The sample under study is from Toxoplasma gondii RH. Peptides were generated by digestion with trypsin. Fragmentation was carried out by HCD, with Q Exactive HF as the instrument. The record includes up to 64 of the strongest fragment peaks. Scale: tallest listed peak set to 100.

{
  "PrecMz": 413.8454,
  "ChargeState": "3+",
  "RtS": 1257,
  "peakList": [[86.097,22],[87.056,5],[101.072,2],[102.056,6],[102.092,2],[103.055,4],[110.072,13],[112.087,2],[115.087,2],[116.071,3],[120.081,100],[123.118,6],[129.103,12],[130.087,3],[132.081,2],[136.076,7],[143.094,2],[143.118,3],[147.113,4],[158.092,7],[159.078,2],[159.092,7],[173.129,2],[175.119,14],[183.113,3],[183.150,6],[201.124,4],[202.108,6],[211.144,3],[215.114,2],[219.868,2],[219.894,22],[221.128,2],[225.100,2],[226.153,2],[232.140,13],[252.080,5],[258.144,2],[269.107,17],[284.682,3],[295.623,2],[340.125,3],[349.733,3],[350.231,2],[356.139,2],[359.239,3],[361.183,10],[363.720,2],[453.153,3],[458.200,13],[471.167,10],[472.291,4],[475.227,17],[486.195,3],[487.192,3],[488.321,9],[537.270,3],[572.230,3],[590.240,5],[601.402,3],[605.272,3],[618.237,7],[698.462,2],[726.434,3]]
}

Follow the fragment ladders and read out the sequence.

Since the precursor at m/z 413.8454 has charge 3+, its neutral mass is 1238.514 Da.

y series (read from the C-terminus; start 19.018, water plus a proton):
y1 175.119: +156.101 = R
y2 232.140: +57.021 = G
y3 361.183: +129.043 = E
y4 475.227: +114.044 = N
From the final y ion to the whole peptide (MH+): 764.29 = an unread stretch

b ions in order from the N-terminus, measured from a proton (1.007):
b2 269.107: +268.100 = a gap that may be H + M (this step gives no order)
b3 356.139: +87.032 = S
b4 471.167: +115.028 = D
b5 618.237: +147.070 = F

Between the cleavages of b 618.237 and y 475.227, by the precursor mass: 147.06 = F

That gives [268.100]SDFFNEGR; these steps do not settle the rest.

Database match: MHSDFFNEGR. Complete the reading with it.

268.100 Da is MH, whose residues add up to 268.099.
The peptide's calculated mass is 1238.514 Da.

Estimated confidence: 99%
What each peak is:
ion	m/z
immonium N	87.056
immonium E	102.056
immonium H	110.072
immonium R-NH3	112.087
immonium F	120.081
y1-NH3	158.092
y1	175.119
y2-NH3	215.114
HS internal	225.100
y2	232.140
b2	269.107
HSD internal	340.125
b3	356.139
y3	361.183
b4-H2O	453.153
y4-NH3	458.200
b4	471.167
y4	475.227
HSDF internal	487.192
a5	590.240
y5-NH3	605.272
b5	618.237